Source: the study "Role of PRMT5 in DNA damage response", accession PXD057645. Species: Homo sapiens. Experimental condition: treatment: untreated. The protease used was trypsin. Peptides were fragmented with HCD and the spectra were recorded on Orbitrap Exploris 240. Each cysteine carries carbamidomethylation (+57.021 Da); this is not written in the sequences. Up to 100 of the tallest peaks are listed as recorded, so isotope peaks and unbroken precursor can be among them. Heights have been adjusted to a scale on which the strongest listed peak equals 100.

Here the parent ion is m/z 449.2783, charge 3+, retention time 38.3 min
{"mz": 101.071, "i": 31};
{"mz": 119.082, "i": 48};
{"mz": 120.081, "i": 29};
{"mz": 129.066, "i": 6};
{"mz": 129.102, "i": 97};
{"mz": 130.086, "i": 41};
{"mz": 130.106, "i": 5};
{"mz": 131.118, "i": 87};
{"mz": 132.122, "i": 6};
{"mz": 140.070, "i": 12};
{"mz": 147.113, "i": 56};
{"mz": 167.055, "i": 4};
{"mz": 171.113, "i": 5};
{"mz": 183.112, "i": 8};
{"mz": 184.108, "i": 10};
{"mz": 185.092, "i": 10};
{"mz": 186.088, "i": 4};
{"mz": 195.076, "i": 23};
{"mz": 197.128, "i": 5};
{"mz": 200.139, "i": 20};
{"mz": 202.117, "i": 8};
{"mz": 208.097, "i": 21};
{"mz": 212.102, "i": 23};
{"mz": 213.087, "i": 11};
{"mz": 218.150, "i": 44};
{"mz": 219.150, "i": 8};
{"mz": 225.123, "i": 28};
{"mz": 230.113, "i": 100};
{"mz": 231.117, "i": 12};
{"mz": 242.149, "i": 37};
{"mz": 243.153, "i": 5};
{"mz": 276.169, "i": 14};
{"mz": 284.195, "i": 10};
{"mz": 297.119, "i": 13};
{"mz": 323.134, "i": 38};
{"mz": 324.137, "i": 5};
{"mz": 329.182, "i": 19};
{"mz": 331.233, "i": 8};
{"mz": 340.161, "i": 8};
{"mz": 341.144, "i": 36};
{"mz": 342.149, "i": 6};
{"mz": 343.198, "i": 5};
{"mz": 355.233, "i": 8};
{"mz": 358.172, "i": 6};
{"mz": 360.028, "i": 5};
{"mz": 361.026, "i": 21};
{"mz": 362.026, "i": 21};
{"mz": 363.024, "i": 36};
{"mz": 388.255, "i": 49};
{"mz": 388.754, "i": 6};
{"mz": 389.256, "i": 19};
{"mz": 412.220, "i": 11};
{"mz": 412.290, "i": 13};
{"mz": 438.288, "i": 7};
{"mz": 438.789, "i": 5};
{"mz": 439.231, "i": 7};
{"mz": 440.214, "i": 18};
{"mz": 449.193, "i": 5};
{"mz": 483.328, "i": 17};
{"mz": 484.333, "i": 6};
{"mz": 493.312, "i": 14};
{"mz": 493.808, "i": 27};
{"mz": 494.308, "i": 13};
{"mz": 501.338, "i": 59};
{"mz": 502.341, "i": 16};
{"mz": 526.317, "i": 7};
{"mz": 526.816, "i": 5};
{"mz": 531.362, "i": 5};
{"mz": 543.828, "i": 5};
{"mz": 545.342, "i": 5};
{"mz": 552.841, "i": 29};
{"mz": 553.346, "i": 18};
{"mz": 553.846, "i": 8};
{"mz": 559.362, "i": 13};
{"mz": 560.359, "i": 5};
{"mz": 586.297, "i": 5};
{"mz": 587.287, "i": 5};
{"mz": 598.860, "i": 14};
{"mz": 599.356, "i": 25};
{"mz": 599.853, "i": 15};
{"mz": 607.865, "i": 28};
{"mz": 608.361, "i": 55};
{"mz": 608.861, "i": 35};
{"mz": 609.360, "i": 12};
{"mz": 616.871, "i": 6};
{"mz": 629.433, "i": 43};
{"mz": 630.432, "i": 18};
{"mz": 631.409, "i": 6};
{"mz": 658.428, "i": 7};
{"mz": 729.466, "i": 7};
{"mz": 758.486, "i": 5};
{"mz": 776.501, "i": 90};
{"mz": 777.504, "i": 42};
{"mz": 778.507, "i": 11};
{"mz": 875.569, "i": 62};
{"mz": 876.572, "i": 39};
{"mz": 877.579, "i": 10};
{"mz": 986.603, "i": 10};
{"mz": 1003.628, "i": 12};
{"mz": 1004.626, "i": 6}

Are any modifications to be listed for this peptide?
No, none.

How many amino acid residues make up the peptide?
A total of 12 residues.

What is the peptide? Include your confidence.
{"LQTQVFKLGLAK": "99%"}

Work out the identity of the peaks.
| m/z | ion |
|---|---|
| 101.071 | imm(Q) |
| 120.081 | imm(F) |
| 129.102 | y1-18 |
| 130.086 | y1-17 |
| 130.106 | y1-18 iso1 |
| 147.113 | y1 |
| 171.113 | internal LG |
| 200.139 | y2-18 |
| 202.117 | internal QT-28 |
| 212.102 | internal QT-18 |
| 218.150 | y2 |
| 219.150 | y2 iso1 |
| 225.123 | b2-17 |
| 230.113 | internal QT |
| 231.117 | internal QT iso1 |
| 242.149 | b2 |
| 243.153 | b2 iso1 |
| 276.169 | internal FK |
| 284.195 | internal LGL |
| 329.182 | internal TQV |
| 331.233 | y3 |
| 340.161 | internal QTQ-18 |
| 343.198 | b3 |
| 355.233 | internal LGLA |
| 358.172 | internal QTQ |
| 388.255 | y4 |
| 389.256 | internal FKL |
| 412.290 | internal KLGL |
| 438.288 | y8^2+ |
| 438.789 | y8^2+ iso1 |
| 493.808 | y9-17^2+ |
| 494.308 | y9-17^2+ iso1 |
| 501.338 | y5 |
| 502.341 | y5 iso1 |
| 552.841 | y10^2+ |
| 553.346 | y10^2+ iso1 |
| 553.846 | y10^2+ iso2 |
| 607.865 | y11-18^2+ |
| 608.361 | y11-17^2+ |
| 608.861 | y11-17^2+ iso1 |
| 609.360 | y11-17^2+ iso2 |
| 616.871 | y11^2+ |
| 629.433 | y6 |
| 630.432 | y6 iso1 |
| 776.501 | y7 |
| 777.504 | y7 iso1 |
| 778.507 | y7 iso2 |
| 875.569 | y8 |
| 876.572 | y8 iso1 |
| 877.579 | y8 iso2 |
| 986.603 | y9-17 |
| 1003.628 | y9 |
| 1004.626 | y9 iso1 |

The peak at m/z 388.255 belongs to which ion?
At m/z 388.255 the ion is y4, which denotes the last 4 residues (GLAK), charge 1+.